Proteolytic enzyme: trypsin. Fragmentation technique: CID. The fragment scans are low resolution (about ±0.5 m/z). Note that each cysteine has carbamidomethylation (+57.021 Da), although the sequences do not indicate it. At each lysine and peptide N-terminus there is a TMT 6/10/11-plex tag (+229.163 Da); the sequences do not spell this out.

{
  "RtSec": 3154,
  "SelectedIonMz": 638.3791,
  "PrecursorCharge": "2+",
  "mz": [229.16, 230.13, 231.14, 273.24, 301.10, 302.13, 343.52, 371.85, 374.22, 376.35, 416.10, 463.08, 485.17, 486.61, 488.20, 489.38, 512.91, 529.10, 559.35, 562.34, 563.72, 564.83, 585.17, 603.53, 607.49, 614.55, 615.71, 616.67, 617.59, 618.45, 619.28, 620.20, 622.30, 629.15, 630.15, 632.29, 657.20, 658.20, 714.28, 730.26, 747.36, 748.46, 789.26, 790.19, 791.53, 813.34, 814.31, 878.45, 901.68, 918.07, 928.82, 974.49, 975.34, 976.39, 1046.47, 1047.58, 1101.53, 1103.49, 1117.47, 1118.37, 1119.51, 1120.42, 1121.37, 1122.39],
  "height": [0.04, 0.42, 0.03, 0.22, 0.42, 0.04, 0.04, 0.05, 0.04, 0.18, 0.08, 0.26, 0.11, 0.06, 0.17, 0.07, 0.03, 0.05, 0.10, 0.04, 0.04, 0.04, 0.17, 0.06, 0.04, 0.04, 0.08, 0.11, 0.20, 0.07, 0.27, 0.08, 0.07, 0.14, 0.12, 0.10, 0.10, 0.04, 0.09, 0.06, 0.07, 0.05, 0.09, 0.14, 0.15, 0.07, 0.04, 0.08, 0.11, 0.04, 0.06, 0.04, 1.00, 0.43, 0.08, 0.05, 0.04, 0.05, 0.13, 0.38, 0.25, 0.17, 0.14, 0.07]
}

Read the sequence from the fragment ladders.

Precursor record: m/z 638.3791 | charge 2+ | neutral mass 1274.744 Da.

y series, read from the C-terminus, starting from water plus a proton (19.018):
y1 376.35: +357.33 = K(+229.16)
y2 463.08: +86.73 = S
y3 562.34: +99.26 = V
y4 619.28: +56.94 = G
y5 747.36: +128.08 = Q
y6 878.45: +131.09 = M
y7 975.34: +96.89 = P
Step from the final y ion to the whole peptide (MH+): 300.41 = A with the terminal +229.16

b ions read from the N-terminal end; the starting point is a proton (1.007):
b1 301.10: +300.09 = A with the terminal +229.16
b3 529.10: +228.00 = perhaps D + L/I, or E + V, or M + P, or N + N (order unknown)
b4 657.20: +128.10 = Q
b5 714.28: +57.08 = G
b6 813.34: +99.06 = V
Gap from the last b ion to MH+ - H2O: 444.40 = perhaps K(+229.16) + S (order unknown)

Peptide match APMQGVSK; calc. mass 1274.742 Da.

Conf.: near certain, 99%
Ions assigned:
376.35,y1
463.08,y2
562.34,y3
619.28,y4
747.36,y5
374.22,y5^2
878.45,y6
975.34,y7
488.20,y7^2
301.10,b1
529.10,b3
657.20,b4
714.28,b5
813.34,b6
730.26,y5-17
273.24,a1
620.20,y4 13C
658.20,b4 13C
814.31,b6 13C
976.39,y7 13C